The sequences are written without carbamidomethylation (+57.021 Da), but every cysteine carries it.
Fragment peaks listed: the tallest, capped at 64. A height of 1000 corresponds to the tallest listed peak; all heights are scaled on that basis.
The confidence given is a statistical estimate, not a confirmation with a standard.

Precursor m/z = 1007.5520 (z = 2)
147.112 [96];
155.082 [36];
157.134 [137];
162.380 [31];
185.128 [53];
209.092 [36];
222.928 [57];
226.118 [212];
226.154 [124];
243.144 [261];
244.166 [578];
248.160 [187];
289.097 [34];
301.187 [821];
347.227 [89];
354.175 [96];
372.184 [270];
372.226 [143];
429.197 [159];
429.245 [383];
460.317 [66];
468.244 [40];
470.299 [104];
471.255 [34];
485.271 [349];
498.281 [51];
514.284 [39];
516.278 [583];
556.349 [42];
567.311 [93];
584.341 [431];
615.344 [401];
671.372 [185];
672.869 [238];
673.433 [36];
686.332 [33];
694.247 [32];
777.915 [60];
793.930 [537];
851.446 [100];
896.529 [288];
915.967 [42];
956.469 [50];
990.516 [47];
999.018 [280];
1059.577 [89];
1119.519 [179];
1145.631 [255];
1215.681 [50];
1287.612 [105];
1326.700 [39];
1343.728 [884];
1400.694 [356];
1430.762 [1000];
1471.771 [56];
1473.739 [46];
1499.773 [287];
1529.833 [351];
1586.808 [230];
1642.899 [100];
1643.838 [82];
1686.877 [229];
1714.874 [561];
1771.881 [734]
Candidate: NKELVSPTPNNFNVLVTK (99%)
Modifications: none
Molecular formula: C90H148N24O28
Calculated mass: 2013.0895 Da
Explained intensity: 42%
Bonds covered: 11 of 17
Protein's organism: Nitrososphaera viennensis
Precursor neutral mass: 2013.089 Da
Fragment annotation: y1 (147.112), y2 (248.160), y3 (347.227), y4 (460.317), y6 (673.433), y10 (1145.631), y12 (1343.728), y13 (1430.762), y14 (1529.833), y15 (1642.899), b2 (243.144), b3 (372.184), b4 (485.271), b5 (584.341), b6 (671.372), y9-NH3^2 (516.278), y12-NH3 (1326.700), b2-NH3 (226.118), b3-H2O (354.175), b4-NH3 (468.244), b5-NH3 (567.311), a5 (556.349), internal-KELV (470.299)

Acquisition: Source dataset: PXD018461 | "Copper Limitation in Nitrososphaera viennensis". The sample was taken from Nitrososphaera viennensis EN76. Experimental condition: strain: EN76; material: cells; treatment: copper limitation (TETA chelator); time: 13 days; extract: TRIzol protein extract. Enzyme used for proteolysis: trypsin. Mass spectrometer used: Q Exactive Plus. Processing: isotope clusters collapsed and converted to charge 1; other peaks left as measured.